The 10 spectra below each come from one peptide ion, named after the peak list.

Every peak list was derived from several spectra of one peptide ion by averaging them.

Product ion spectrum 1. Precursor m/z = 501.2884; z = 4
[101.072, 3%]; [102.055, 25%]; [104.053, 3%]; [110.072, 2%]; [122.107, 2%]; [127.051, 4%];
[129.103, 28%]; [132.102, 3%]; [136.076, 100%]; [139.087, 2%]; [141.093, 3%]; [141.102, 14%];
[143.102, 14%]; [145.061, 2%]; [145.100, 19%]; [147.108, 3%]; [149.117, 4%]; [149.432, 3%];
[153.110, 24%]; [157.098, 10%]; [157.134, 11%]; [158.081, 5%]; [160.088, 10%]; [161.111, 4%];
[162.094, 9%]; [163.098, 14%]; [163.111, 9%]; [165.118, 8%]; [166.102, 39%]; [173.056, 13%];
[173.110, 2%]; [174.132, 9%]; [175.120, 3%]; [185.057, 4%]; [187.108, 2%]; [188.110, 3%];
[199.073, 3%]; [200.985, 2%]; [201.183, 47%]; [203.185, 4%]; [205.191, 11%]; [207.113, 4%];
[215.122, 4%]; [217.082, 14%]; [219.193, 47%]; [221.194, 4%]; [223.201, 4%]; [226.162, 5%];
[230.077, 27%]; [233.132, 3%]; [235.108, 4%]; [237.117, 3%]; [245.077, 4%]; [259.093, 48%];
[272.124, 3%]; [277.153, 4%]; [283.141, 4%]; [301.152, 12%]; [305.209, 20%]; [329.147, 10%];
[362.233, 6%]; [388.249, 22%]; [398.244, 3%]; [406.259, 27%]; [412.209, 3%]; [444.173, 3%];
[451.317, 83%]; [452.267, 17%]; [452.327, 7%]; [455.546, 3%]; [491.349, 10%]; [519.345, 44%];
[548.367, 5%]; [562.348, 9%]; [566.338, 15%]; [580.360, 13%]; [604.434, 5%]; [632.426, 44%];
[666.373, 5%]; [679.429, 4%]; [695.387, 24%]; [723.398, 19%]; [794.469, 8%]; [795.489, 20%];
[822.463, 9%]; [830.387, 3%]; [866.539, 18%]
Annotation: 102.055 immonium E | 136.076 immonium Y | 226.162 y1^2 | 230.077 internal-N(+0.98)GG | 272.124 internal-GVD | 305.209 whole tag | 329.147 internal-N(+0.98)GGV | 406.259 b1 | 451.317 y1 | 452.327 y1 M+1 | 491.349 a2 | 519.345 b2 | 562.348 y2-18 | 580.360 y2 | 604.434 a3 | 632.426 b3 | 695.387 y3 | 795.489 b4
Rank 1: (+304.21)-TLLYAIN(+0.98)GGVDEK(+304.21) - near certain
Share of listed intensity explained: 42%

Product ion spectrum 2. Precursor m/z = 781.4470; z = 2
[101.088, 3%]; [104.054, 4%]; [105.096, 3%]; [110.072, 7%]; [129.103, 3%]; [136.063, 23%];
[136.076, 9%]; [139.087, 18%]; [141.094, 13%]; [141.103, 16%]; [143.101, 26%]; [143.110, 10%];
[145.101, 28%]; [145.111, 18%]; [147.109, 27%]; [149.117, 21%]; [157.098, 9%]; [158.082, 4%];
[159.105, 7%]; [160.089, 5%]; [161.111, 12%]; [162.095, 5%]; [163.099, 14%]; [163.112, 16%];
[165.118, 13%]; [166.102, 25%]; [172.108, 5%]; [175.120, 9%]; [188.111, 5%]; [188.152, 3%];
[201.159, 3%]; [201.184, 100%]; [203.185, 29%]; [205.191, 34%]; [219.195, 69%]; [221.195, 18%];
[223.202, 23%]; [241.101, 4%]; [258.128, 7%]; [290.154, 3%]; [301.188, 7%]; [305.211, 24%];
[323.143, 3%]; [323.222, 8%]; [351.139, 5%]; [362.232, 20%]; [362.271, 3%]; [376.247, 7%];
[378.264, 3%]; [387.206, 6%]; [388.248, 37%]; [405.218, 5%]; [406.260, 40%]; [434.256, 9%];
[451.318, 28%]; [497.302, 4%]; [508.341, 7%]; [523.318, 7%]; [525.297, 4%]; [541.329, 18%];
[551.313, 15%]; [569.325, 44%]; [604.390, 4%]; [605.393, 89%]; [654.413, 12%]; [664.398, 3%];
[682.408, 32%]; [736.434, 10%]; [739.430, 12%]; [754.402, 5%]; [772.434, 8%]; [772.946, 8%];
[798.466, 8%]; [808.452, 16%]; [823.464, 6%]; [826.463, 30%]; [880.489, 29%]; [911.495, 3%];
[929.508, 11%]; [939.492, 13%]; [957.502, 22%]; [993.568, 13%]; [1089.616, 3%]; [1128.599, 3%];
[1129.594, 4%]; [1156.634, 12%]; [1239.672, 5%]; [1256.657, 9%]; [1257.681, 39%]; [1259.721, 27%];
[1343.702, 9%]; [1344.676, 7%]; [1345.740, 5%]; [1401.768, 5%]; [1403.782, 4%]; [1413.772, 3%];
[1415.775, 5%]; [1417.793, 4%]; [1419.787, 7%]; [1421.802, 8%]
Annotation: 104.054 immonium M | 136.076 immonium Y | 305.211 whole tag | 378.264 a1 | 406.260 b1 | 451.318 y1 | 508.341 y2 | 541.329 a2 | 551.313 b2-18 | 569.325 b2 | 605.393 y3 | 654.413 a3 | 664.398 b3-18 | 682.408 b3 | 736.434 y4 | 739.430 b4 | 798.466 a5 | 808.452 b5-18 | 823.464 y5 | 826.463 b5 | 880.489 y6 | 929.508 a6 | 939.492 b6-18 | 957.502 b6 | 993.568 y7 | 1156.634 y8
Rank 1: (+304.21)-TYIGSMPGK(+304.21) - near certain
Share of listed intensity explained: 35%

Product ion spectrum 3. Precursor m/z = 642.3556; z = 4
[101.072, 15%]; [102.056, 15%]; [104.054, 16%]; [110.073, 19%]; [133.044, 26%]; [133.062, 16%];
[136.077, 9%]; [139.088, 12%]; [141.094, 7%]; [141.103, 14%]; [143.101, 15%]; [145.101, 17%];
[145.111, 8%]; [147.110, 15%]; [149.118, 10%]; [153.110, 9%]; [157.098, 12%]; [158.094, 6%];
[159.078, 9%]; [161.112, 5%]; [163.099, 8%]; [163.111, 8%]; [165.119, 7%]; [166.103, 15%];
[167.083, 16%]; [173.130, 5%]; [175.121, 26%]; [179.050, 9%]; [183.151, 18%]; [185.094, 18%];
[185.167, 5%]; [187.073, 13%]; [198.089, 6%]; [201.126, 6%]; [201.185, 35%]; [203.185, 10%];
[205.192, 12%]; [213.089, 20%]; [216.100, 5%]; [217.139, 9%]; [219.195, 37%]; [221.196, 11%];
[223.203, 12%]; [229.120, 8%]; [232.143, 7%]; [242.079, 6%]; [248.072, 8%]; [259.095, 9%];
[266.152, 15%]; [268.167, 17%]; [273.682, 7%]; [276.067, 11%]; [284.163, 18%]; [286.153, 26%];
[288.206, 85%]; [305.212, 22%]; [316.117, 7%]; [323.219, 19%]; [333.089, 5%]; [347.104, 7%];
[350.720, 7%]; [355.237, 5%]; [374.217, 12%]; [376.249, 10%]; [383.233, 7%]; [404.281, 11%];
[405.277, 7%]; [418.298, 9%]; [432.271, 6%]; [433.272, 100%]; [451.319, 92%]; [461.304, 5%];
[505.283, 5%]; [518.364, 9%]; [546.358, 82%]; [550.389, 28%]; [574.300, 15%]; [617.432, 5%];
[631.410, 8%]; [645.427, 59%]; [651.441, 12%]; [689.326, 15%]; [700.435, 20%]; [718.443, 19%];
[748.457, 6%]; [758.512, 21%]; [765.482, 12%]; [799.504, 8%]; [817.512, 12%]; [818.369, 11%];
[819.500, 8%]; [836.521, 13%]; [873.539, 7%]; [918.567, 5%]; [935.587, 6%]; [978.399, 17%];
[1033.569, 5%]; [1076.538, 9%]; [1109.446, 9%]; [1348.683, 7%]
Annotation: 101.072 immonium Q | 102.056 immonium E | 133.044 immonium C(cam) | 266.152 internal-PSV-18 | 284.163 internal-PSV | 305.212 whole tag | 316.117 internal-GEE | 333.089 internal-N(+0.98)C(+57.02)G | 347.104 internal-C(+57.02)GE | 383.233 internal-PSVV | 405.277 a1 | 433.272 b1 | 451.319 y1 | 518.364 a2 | 546.358 b2 | 550.389 y2 | 617.432 a3 | 645.427 b3 | 651.441 y3 | 748.457 y4-17 | 758.512 b4 | 765.482 y4 | 836.521 y5 | 873.539 b5 | 918.567 y6-17 | 935.587 y6 | 1033.569 b6 | 1348.683 b9
Rank 1: (+304.21)-QIVLN(+0.98)C(+57.02)GEEPSVVANTVK(+304.21) - near certain
Share of listed intensity explained: 40%

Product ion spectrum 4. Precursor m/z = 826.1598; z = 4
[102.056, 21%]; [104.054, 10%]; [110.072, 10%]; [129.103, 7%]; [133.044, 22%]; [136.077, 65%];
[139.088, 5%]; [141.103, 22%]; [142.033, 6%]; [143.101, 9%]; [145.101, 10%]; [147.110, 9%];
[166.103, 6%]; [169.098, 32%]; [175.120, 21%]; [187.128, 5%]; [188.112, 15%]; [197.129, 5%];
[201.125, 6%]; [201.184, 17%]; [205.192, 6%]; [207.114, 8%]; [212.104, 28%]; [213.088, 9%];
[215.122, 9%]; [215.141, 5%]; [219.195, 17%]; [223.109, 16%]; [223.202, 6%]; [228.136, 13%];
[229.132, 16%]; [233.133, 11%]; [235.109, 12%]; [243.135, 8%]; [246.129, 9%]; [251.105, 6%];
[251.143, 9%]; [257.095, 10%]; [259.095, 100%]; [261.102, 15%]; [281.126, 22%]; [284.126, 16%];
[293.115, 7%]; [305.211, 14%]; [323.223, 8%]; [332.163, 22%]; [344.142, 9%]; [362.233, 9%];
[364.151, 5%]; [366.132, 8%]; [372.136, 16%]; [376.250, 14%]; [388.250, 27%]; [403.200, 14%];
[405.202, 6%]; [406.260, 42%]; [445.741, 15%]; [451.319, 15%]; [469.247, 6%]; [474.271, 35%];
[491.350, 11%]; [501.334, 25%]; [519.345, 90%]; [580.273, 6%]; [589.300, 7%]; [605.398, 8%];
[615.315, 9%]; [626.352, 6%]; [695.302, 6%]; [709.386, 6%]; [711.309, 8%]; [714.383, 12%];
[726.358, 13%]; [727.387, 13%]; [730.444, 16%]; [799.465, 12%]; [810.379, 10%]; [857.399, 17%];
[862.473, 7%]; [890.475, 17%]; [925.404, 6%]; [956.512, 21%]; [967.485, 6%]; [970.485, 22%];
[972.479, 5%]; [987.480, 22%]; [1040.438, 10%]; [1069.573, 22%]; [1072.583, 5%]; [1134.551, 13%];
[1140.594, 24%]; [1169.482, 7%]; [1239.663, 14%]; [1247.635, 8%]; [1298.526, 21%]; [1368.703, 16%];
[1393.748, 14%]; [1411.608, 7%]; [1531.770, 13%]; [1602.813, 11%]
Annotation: 102.056 immonium E | 104.054 immonium M | 110.072 immonium H | 133.044 immonium C(cam) | 136.077 immonium Y | 175.120 y1 | 284.126 internal-DPA | 305.211 whole tag | 332.163 internal-PAY | 364.151 internal-AYE | 366.132 internal-SYD | 372.136 internal-PNC(+57.02) | 403.200 internal-PAYA | 406.260 b1 | 474.271 y4 | 491.350 a2 | 501.334 b2-18 | 519.345 b2 | 589.300 y5 | 695.302 internal-PAYAYE | 726.358 y6 | 730.444 b4 | 857.399 y7 | 862.473 a5 | 890.475 b5 | 967.485 y17^2 | 970.485 y8 | 1072.583 b7-18 | 1140.594 y10 | 1239.663 y11 | 1368.703 b9 | 1531.770 y13 | 1602.813 y14
Rank 1: (+304.21)-TIPNC(+57.02)ISYDPAYAYEVAVIMHDGLER - near certain
Share of listed intensity explained: 43%

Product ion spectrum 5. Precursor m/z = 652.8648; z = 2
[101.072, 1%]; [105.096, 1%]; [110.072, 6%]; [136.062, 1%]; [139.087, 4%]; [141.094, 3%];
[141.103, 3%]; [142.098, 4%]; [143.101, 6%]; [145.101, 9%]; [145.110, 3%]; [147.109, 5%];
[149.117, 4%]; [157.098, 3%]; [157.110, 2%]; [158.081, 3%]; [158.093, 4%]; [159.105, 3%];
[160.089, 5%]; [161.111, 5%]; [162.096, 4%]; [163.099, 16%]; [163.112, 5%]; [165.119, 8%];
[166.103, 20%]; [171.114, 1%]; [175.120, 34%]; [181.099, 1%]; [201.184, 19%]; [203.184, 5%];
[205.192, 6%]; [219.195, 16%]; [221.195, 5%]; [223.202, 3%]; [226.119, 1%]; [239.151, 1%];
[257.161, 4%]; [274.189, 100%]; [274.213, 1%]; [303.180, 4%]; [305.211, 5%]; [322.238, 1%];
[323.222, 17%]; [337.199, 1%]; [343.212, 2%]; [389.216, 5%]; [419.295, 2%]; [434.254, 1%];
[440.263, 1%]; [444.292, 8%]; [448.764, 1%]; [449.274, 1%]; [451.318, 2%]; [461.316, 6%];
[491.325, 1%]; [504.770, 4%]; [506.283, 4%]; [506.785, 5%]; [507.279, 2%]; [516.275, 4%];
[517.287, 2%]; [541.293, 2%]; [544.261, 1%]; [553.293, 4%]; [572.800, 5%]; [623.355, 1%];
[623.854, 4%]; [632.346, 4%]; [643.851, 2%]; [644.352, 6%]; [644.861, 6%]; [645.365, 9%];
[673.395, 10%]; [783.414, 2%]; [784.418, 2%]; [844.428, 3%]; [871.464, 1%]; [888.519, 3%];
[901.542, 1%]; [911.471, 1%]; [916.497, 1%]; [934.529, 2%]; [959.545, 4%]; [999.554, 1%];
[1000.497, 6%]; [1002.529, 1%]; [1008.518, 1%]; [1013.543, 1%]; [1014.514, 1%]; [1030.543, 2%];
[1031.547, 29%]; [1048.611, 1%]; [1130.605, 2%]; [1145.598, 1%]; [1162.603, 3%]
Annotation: 157.110 y1-18 | 158.093 y1-17 | 175.120 y1 | 257.161 y2-17 | 274.189 y2 | 305.211 whole tag | 389.216 y3 | 461.316 b1 | 507.279 b7-18^2 | 516.275 b7^2 | 632.346 y6 | 644.352 precursor-17^2 | 644.861 precursor-17^2 M+1 | 645.365 precursor-17^2 M+2 | 673.395 b3 | 844.428 y8 | 1013.543 b7-18 | 1014.514 b7-17 | 1031.547 b7 | 1130.605 b8
Rank 1: (+304.21)-RPDGSVN(+0.98)VR - near certain
Share of listed intensity explained: 45%

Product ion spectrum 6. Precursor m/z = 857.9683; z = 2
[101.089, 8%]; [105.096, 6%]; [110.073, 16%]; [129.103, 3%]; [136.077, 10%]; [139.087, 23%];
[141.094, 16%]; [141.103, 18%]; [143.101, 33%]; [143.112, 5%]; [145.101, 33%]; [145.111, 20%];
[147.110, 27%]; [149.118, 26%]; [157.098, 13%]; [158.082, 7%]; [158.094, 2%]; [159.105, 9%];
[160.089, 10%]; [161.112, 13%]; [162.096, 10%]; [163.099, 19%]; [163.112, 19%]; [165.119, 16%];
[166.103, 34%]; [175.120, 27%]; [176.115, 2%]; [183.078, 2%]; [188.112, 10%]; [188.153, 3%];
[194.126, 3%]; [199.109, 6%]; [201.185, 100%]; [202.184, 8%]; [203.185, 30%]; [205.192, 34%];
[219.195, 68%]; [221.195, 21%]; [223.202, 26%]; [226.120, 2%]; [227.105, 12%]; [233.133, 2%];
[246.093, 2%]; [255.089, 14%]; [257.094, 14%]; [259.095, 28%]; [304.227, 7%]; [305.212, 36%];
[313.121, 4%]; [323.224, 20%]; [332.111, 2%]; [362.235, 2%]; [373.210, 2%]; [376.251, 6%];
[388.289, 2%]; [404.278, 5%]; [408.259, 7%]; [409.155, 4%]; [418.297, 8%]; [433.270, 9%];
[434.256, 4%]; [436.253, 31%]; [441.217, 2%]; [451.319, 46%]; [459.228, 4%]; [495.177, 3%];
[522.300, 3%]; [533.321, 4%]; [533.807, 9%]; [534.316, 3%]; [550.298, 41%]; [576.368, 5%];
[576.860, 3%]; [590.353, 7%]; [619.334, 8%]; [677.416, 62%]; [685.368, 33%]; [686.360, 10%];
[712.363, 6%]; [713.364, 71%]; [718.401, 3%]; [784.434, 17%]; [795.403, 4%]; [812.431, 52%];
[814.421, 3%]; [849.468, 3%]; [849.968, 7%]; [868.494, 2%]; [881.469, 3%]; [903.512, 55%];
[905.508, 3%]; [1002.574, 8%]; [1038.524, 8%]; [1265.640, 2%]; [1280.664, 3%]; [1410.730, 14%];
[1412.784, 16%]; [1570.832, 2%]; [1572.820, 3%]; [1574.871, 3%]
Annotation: 136.077 immonium Y | 305.212 whole tag | 408.259 a1 | 436.253 b1 | 451.319 y1 | 522.300 a2 | 550.298 b2 | 677.416 y3 | 685.368 a3 | 686.360 a3 M+1 | 713.364 b3 | 784.434 a4 | 795.403 b4-17 | 812.431 b4 | 903.512 y5 | 1002.574 y6 | 1038.524 b6
Rank 1: (+304.21)-MNYVPEPEK(+304.21) - near certain
Share of listed intensity explained: 33%

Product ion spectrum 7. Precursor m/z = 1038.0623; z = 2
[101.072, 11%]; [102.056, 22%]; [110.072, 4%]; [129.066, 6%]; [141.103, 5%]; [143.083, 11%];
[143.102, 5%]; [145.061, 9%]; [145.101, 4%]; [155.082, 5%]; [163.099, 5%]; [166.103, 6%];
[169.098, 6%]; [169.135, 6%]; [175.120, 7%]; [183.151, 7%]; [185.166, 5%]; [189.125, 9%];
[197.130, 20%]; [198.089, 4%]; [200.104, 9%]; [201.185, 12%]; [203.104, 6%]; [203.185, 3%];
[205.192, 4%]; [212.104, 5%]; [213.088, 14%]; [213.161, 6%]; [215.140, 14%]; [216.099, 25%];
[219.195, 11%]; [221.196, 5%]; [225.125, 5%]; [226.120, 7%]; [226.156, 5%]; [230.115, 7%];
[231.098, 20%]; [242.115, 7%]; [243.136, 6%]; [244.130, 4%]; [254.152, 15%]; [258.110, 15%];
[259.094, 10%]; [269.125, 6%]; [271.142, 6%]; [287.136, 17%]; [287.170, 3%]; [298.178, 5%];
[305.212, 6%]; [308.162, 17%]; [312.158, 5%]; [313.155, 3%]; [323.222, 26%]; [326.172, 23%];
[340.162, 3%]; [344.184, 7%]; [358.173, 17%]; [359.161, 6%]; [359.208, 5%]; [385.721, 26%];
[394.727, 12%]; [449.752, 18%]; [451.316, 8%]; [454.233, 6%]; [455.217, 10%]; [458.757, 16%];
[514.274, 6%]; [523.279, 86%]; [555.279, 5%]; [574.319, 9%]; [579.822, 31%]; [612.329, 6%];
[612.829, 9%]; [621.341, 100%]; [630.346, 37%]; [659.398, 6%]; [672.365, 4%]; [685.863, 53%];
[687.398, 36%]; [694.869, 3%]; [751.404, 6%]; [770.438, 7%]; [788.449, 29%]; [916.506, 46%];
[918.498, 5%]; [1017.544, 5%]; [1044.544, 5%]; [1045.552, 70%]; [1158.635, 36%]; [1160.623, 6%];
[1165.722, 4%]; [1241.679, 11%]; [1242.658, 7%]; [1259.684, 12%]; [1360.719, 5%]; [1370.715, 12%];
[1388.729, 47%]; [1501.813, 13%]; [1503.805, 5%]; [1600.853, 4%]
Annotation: 101.072 immonium Q | 102.056 immonium E | 189.125 y2 | 198.089 internal-SGA-18 | 200.104 internal-GAA | 216.099 internal-SGA | 226.120 internal-VSG-18 | 244.130 internal-VSG | 271.142 internal-GAAA | 287.136 internal-SGAA | 305.212 whole tag | 326.172 internal-ELT-18 | 344.184 internal-ELT | 359.161 internal-TQE | 574.319 b3 | 659.398 a4 | 687.398 b4 | 770.438 b5-18 | 788.449 b5 | 916.506 b6 | 1017.544 a7 | 1045.552 b7 | 1158.635 b8 | 1241.679 b9-18 | 1242.658 b9-17 | 1259.684 b9 | 1360.719 a10 | 1370.715 b10-18 | 1388.729 b10 | 1501.813 b11
Rank 1: (+304.21)-Q(-17.03)ASITQELTEIVSGAAAV - near certain
Share of listed intensity explained: 38%

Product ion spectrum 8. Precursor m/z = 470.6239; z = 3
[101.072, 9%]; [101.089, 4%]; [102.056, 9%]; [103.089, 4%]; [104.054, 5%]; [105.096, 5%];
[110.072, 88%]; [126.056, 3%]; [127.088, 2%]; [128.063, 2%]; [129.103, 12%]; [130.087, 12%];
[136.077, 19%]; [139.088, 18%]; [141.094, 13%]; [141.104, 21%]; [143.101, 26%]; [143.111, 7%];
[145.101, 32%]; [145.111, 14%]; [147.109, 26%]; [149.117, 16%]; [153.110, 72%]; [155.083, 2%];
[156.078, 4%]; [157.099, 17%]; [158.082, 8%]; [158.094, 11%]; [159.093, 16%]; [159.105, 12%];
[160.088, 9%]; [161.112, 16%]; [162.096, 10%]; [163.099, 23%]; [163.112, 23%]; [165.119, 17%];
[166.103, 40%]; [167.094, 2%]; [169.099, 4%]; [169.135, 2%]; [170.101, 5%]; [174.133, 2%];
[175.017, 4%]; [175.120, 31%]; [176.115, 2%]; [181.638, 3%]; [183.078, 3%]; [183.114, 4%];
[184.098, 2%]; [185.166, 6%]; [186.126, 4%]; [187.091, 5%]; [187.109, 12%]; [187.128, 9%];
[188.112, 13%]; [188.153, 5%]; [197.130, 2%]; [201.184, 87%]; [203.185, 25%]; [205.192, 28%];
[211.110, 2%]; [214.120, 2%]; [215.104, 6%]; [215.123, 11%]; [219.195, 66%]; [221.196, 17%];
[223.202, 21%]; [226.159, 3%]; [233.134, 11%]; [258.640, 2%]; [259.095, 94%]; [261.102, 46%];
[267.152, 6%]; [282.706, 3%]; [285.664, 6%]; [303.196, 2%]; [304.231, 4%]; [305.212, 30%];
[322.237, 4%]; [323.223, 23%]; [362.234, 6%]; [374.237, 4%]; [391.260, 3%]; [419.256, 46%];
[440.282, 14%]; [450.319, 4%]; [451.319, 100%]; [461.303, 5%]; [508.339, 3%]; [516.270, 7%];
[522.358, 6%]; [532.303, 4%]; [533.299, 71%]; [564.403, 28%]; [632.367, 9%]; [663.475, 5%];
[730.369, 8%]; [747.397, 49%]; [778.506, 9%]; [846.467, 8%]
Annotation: 226.159 y1^2 | 282.706 y2^2 | 305.212 whole tag | 391.260 a1 | 419.256 b1 | 451.319 y1 | 516.270 b2-17 | 533.299 b2 | 564.403 y2 | 632.367 b3 | 663.475 y3 | 730.369 b4-17 | 747.397 b4 | 778.506 y4 | 846.467 b5
Rank 1: (+304.21)-NNVDVIK(+304.21) - near certain
Share of listed intensity explained: 23%

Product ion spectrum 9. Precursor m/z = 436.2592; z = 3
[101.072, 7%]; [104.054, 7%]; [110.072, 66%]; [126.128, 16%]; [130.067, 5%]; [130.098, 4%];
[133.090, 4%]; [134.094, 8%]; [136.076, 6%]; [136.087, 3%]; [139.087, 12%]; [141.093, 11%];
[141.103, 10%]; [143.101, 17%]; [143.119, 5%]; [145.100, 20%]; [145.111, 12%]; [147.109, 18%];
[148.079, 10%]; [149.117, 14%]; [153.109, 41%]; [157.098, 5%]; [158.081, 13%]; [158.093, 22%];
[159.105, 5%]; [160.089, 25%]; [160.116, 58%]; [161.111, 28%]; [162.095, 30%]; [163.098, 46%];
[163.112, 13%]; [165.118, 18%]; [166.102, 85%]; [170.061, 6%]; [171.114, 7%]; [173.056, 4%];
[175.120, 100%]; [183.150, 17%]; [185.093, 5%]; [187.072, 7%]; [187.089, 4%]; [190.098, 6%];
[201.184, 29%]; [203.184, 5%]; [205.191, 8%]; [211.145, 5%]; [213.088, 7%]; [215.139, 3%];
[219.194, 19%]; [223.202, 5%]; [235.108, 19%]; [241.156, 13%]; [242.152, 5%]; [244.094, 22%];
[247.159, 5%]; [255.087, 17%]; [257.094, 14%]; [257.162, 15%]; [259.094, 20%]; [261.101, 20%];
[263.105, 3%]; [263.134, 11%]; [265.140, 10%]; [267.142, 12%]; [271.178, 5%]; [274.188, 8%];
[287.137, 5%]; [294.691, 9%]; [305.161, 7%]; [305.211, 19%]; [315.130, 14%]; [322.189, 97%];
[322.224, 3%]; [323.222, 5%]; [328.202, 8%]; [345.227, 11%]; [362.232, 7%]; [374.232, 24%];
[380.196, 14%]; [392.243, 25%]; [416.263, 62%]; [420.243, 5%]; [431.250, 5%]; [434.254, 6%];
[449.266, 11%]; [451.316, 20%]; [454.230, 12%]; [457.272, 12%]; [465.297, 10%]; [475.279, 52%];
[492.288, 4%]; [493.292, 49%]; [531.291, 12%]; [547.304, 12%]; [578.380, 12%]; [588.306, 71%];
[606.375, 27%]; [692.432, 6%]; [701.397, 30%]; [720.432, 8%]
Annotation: 158.093 y1-17 | 175.120 y1 | 242.152 internal-AAV | 244.094 internal-GDA | 257.162 y2-17 | 274.188 y2 | 305.211 whole tag | 315.130 internal-GDAA | 328.202 y3-17 | 345.227 y3 | 392.243 b1 | 416.263 y4 | 449.266 y9-18^2 | 465.297 a2 | 475.279 b2-18 | 493.292 b2 | 531.291 y5 | 578.380 a3 | 588.306 y6 | 606.375 b3 | 701.397 y7
Rank 1: (+304.21)-STIIGDAAVR - near certain
Share of listed intensity explained: 33%

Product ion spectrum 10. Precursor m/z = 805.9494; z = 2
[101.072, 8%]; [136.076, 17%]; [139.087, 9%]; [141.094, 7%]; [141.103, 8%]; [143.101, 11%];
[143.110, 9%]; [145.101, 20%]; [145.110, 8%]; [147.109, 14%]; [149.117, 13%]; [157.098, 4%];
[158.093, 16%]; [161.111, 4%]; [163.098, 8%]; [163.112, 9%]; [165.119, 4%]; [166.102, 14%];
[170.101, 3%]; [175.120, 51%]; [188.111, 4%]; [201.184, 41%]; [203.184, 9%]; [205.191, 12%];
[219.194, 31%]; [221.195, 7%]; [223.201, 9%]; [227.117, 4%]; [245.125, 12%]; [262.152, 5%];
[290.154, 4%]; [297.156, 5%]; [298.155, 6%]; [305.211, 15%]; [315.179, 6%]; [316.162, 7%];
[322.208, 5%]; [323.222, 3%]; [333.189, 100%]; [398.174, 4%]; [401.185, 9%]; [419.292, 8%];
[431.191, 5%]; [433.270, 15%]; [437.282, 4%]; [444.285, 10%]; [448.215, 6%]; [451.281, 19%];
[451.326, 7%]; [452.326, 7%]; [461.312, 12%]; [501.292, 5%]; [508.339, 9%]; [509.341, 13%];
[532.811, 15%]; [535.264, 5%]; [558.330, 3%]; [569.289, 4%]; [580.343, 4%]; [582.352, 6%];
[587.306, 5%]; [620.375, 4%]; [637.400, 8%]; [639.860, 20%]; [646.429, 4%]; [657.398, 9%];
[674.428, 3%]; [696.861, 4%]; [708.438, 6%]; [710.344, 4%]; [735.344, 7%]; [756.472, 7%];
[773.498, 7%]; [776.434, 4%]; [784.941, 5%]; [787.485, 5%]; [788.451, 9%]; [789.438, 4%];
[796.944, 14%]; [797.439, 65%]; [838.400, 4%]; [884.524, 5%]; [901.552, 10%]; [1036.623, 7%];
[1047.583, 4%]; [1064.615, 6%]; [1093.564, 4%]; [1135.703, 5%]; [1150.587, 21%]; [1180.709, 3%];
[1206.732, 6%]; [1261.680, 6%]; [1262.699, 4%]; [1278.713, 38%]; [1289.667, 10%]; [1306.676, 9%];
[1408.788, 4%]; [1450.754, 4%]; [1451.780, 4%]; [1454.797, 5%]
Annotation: 101.072 immonium Q | 136.076 immonium Y | 157.098 internal-GV | 158.093 y1-17 | 175.120 y1 | 245.125 y2-17 | 262.152 y2 | 305.211 whole tag | 315.179 y3-18 | 316.162 y3-17 | 333.189 y3 | 431.191 y4-17 | 448.215 y4 | 451.281 b6^2 | 461.312 b1 | 532.811 b7^2 | 558.330 b3-17 | 582.352 b8^2 | 639.860 b9^2 | 646.429 a4 | 657.398 b4-17 | 674.428 b4 | 710.344 y6 | 756.472 b5-17 | 773.498 b5 | 796.944 precursor-18^2 | 797.439 precursor-17^2 | 838.400 y7 | 884.524 b6-17 | 901.552 b6 | 1036.623 a7 | 1047.583 b7-17 | 1064.615 b7 | 1093.564 y10 | 1150.587 y11 | 1261.680 b9-17 | 1262.699 b9-17 M+1 | 1278.713 b9
Rank 1: (+304.21)-RGGVVQYVDASR - near certain
Share of listed intensity explained: 52%

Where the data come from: The origin of the sample is Escherichia coli. Fragmentation type: HCD.